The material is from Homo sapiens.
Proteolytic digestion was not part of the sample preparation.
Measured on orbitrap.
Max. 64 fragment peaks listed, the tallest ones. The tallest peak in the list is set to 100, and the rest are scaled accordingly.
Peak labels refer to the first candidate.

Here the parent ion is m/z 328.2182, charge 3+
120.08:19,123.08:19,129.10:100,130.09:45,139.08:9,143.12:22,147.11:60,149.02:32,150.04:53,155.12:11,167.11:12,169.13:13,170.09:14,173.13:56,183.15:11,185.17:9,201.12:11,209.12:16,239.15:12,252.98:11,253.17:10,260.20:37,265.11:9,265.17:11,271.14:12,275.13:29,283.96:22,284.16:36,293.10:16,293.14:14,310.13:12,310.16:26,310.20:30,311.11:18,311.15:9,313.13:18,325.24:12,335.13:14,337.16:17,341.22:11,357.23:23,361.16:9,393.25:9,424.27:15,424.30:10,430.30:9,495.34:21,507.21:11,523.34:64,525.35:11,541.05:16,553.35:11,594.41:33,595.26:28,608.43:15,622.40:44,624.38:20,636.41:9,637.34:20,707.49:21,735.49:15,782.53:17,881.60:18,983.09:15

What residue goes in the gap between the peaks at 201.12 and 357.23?
Observed 156.11, residue mass 156.10, matched to arginine (R).

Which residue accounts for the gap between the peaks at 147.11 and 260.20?
Measured gap 113.09 versus residue mass 113.08: a match to leucine or isoleucine (L/I).

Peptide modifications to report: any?
No modification to report.

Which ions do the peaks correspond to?
147.11: y1 +K | 260.20: y2 +L | 430.30: y4 +AV | 782.53: y7 +RPV | 881.60: y8 +V | 201.12: b2 +TV | 357.23: b3 +R | 553.35: b5 +PV | 624.38: b6 +A | 129.10: y1-H2O | 130.09: y1-NH3 | 173.13: a2 | 525.35: a5 | 424.27: internal-RPVA

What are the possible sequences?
{"TVRPVAVLK": 0.98}

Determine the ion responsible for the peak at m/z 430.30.
The peak at m/z 430.30 is assigned to y4, which represents the last 4 residues (AVLK), charge 1+.

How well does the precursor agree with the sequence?
The expected m/z is 328.2184, making the error -0.7 ppm.

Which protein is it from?
Leukocyte receptor cluster member 8 (LENG8, Q96PV6), residues 572 to 580.